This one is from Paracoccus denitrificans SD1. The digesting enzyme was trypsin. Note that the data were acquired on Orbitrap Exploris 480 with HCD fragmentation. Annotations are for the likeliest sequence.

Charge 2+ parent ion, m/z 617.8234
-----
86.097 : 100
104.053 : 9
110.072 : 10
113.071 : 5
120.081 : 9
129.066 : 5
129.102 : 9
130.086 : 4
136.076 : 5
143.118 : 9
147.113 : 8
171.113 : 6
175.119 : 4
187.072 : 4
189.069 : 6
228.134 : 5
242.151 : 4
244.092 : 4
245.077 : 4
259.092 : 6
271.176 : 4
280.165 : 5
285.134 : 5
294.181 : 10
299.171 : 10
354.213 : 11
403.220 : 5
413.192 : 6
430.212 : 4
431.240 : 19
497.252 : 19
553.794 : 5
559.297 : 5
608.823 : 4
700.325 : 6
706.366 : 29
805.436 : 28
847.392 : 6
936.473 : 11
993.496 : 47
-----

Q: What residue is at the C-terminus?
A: K, lysine.

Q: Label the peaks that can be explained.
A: 147.11 (y1 +K), 294.18 (y2 +F), 431.24 (y3 +H), 559.30 (y4 +Q), 706.37 (y5 +F), 805.44 (y6 +V), 403.22 (y6²⁺), 936.47 (y7 +M), 993.50 (y8 +G), 497.25 (y8²⁺), 553.79 (y9²⁺ +I), 129.07 (b2 +AG), 242.15 (b3 +I), 299.17 (b4 +G), 430.21 (b5 +M), 129.10 (y1-H2O), 130.09 (y1-NH3), 271.18 (a4), 608.82 (precursor-H2O²⁺), 143.12 (internal-GI-CO), 171.11 (internal-GI), 189.07 (internal-GM), 228.13 (internal-GIG), 285.13 (internal-HF), 413.19 (internal-FQH), 86.10 (immonium L/I), 104.05 (immonium M), 110.07 (immonium H), 120.08 (immonium F)

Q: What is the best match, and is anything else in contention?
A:
  AGIGMVFQHFK	99%

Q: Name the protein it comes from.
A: Nucleoside ABC transporter ATP-binding protein (Pden_0527, A1AZE5), residues 87 to 97.

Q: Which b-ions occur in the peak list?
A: b2, b3, b4 and b5.

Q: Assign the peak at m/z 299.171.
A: That's b4 at m/z 299.171, in other words the first 4 residues (AGIG), charge 1+.

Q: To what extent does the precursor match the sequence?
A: By calculation the m/z is 617.8237, which means an error of -0.5 ppm.